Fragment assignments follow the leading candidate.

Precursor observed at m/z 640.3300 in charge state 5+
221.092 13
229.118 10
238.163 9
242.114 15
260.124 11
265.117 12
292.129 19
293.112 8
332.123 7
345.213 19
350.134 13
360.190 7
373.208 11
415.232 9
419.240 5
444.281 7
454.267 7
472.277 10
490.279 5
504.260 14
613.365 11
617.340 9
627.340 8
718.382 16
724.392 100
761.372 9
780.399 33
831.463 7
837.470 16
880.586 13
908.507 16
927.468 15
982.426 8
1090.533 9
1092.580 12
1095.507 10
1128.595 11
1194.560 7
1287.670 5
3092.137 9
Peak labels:
y3 419.240
y4 490.279
y5 627.340
y6 724.392
y7 837.470
y8 908.507
y10 1128.595
b3 260.124
b4 373.208
b5 472.277
b3-H2O 242.114
b5-H2O 454.267
a4 345.213
a5 444.281
internal GY 221.092
internal LD 229.118
internal YE-CO 265.117
internal GYA 292.129
internal YE 293.112
internal YEG-H2O 332.123
internal YEG 350.134
Possible identities: {"TTGIVLDSGDGVTHNVPIYEGYALPHAIMR isolated at M+1": "85%"}
Cleavages seen: 10 of 29 | Order taken from the database: T1-G3, L6-E20, G21-Y22, I28-R30

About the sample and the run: Sampled organism(s): Homo sapiens. The sample: material: ectopic endometriotic stromal cells; method: SILAC spike-in standard, Q Exactive LC-MS/MS. Digestion was done with trypsin. Note that fragmentation was by HCD.